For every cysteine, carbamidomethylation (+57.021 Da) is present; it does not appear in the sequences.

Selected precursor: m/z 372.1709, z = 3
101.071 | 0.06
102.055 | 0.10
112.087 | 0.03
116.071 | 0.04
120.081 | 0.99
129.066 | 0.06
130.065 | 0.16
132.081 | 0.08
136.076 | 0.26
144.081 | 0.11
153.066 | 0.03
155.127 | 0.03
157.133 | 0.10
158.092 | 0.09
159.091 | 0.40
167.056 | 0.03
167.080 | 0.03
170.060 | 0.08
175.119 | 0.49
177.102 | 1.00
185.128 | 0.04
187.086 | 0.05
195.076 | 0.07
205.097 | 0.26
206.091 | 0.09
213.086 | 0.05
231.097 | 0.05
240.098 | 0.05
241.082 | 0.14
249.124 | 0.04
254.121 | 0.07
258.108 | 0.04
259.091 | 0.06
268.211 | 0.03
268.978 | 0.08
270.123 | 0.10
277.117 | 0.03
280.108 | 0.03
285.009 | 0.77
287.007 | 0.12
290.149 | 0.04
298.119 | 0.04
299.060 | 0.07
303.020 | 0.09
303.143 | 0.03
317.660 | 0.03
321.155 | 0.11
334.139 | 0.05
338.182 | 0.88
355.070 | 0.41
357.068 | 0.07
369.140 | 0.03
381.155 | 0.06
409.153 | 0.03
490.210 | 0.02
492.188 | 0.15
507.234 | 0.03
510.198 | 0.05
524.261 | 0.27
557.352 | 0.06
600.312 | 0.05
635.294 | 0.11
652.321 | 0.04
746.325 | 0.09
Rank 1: GFEEQWYR
Est. probability: 99%
Chemical formula: C52H67N13O15
Precursor error: +2.6 ppm
Share of listed intensity explained: 62%
Cleavages seen: 6 of 7
Protein: Beta-glucuronidase (GUSB, P08236)
Protein positions: 58-65
Order taken from the database: G1-F2
Marked peaks:
| m/z | ion |
|---|---|
| 101.071 | imm Q |
| 102.055 | imm E |
| 112.087 | imm R-NH3 |
| 120.081 | imm F |
| 136.076 | imm Y |
| 158.092 | y1-NH3 |
| 159.091 | imm W |
| 175.119 | y1 |
| 177.102 | a2 |
| 187.086 | b2-H2O |
| 205.097 | b2 |
| 231.097 | internal EE-CO |
| 240.098 | internal EQ-H2O |
| 241.082 | internal EE-H2O |
| 249.124 | internal FE-CO |
| 254.121 | y3-NH3 2+ |
| 258.108 | internal EQ |
| 259.091 | internal EE |
| 277.117 | internal FE |
| 321.155 | y2-NH3 |
| 334.139 | b3 |
| 338.182 | y2 |
| 507.234 | y3-NH3 |
| 524.261 | y3 |
| 635.294 | y4-NH3 |
| 652.321 | y4 |

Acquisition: The sample was prepared from Homo sapiens. The sample: material: breast tumour tissue (FFPE) spiked with super-SILAC mix. The protease used was trypsin. Fragmentation: HCD.